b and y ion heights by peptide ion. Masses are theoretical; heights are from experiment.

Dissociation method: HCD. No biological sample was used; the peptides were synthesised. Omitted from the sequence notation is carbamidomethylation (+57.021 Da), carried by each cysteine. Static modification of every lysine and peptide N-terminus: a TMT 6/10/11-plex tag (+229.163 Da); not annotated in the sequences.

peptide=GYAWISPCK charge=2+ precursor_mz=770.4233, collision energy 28
287.192 160 b1+
376.276 220 y1+
450.255 360 b2+
521.292 519 b3+
536.306 50 y2+
633.359 819 y3+
707.371 599 b4+
720.391 999 y4+
820.456 589 b5+
833.475 360 y5+
907.488 360 b6+
1019.555 170 y6+
1090.592 110 y7+
1164.571 30 b8+
1253.655 40 y8+

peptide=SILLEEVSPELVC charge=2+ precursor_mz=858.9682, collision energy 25
179.048 716 y1+
278.117 483 y2+
617.296 366 y5+
704.328 100 y6+
785.497 133 b5+
914.540 200 b6+
1013.608 583 b7+
1100.640 999 b8+
1326.735 166 b10+
1439.819 250 b11+

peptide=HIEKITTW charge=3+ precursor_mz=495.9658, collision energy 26
205.097 370 y1+
305.182 110 b3++
306.145 370 y2+
367.229 140 b1+
407.193 40 y3+
480.313 50 b2+
483.810 519 b4++
540.352 799 b5++
590.876 999 b6++
609.356 40 b3+
641.400 809 b7++
877.534 50 y5+
1006.577 20 y6+

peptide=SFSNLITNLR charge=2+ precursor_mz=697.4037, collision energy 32
175.119 819 y1+
288.203 120 y2+
317.202 460 b1+
402.246 90 y3+
464.271 250 b2+
503.294 190 y4+
551.303 200 b3+
616.378 170 y5+
665.346 490 b4+
729.462 130 y6+
778.430 999 b5+
843.505 180 y7+
891.514 849 b6+
930.537 410 y8+
992.561 380 b7+
1077.605 579 y9+
1106.604 410 b8+
1219.688 350 b9+